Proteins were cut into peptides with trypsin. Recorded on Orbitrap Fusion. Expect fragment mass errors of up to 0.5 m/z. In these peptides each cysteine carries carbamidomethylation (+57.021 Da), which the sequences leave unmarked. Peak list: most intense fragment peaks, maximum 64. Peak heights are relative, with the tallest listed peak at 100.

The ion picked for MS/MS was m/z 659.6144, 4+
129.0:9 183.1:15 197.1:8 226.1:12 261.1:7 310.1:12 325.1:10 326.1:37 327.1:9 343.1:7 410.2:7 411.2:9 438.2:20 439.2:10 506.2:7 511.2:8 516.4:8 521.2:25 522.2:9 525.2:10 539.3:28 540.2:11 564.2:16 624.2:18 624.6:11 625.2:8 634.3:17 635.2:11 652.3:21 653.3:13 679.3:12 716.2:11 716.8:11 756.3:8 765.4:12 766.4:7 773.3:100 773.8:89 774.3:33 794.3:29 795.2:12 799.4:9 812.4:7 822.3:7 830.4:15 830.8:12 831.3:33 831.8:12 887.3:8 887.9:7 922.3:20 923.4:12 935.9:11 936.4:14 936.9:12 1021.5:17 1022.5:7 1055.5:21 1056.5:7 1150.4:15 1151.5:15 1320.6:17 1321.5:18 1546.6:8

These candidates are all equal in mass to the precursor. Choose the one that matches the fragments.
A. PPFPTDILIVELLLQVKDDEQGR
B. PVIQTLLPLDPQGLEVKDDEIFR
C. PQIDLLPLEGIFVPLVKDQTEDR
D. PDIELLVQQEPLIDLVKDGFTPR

Choice B, PVIQTLLPLDPQGLEVKDDEIFR.

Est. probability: 0.99
Ions assigned:
mz,ion
197.1,b2
310.1,b3
410.2,a4
438.2,b4
511.2,a5 or y8^2
521.2,b5-H2O
539.3,b5
540.2,b5 M+1
564.2,y4
624.6,y16^3
634.3,b6-H2O
652.3,b6
679.3,y5
716.2,y12-NH3^2 or y12-H2O^2
765.4,b7
766.4,b7 M+1
773.3,y13^2
794.3,y6
795.2,y6 M+1
831.3,y14^2
887.3,y15^2
922.3,y7
923.4,y7 M+1
936.4,y16^2
1021.5,y8
1022.5,y8 M+1
1150.4,y9
1320.6,y11
1321.5,y11 M+1